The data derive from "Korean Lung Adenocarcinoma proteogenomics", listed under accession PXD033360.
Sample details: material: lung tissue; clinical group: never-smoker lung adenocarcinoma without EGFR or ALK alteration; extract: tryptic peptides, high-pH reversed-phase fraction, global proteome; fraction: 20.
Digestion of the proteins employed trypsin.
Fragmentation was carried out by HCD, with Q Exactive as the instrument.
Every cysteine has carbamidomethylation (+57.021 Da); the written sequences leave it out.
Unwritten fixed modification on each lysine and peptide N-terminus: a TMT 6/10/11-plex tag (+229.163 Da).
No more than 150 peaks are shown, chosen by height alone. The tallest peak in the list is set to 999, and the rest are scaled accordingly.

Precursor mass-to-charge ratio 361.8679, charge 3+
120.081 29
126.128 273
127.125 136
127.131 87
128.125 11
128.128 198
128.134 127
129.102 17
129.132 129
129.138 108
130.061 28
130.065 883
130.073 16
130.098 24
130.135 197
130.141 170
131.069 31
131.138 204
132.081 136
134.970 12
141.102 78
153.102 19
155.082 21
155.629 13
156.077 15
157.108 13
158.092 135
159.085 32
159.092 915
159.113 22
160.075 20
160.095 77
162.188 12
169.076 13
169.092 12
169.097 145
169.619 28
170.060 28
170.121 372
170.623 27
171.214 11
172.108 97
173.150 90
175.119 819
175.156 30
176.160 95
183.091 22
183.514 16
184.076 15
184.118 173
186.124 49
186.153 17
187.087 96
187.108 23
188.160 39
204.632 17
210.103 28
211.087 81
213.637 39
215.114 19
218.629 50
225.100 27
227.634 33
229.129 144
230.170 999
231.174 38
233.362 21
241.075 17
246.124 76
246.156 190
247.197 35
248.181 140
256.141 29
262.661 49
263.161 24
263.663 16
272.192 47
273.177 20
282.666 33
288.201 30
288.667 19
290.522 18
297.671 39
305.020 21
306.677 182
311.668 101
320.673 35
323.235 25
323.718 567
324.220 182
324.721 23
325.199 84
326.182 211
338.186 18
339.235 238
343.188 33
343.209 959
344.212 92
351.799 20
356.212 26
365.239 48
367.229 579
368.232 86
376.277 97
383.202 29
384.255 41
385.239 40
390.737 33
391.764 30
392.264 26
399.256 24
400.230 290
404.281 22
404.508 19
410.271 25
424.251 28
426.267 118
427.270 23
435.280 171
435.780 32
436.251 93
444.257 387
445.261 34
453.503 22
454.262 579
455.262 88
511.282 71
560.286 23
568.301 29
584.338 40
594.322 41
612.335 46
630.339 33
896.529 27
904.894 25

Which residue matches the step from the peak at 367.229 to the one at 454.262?
The spacing of 87.033 matches serine (S), whose residue mass is 87.032.

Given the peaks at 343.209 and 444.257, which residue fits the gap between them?
That is a gap of 101.048, so it matches threonine (T) (residue mass 101.048).

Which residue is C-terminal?
Arginine, symbol R.

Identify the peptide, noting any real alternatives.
{"HSWTPAR": "99%"}

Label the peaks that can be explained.
175.119 is y1, 246.156 is y2, 343.209 is y3, 172.108 is y3^2+, 444.257 is y4, 630.339 is y5, 367.229 is b1, 184.118 is b1^2+, 454.262 is b2, 227.634 is b2^2+, 320.673 is b3^2+, 157.108 is y1-18, 158.092 is y1-17, 229.129 is y2-17, 325.199 is y3-18, 326.182 is y3-17, 436.251 is b2-18, 218.629 is b2-18^2+, 311.668 is b3-18^2+, 339.235 is a1, 426.267 is a2, 141.102 is internal-PA-28, 169.097 is internal-PA, 159.092 is immonium W, 230.170 is cleaved tag, 126.128 is tag reporter, 127.125 is tag reporter, 127.131 is tag reporter, 128.125 is tag reporter, 128.128 is tag reporter, 128.134 is tag reporter, 129.132 is tag reporter, 129.138 is tag reporter, 130.135 is tag reporter, 130.141 is tag reporter, 131.138 is tag reporter, 160.095 is immonium W M+1, 231.174 is cleaved tag M+1, 344.212 is y3 M+1, 368.232 is b1 M+1, 427.270 is a2 M+1, 445.261 is y4 M+1, 455.262 is b2 M+1

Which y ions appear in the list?
y1, y2, y3, y4 and y5.

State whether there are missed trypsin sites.
No.

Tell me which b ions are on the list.
b1, b2 and b3.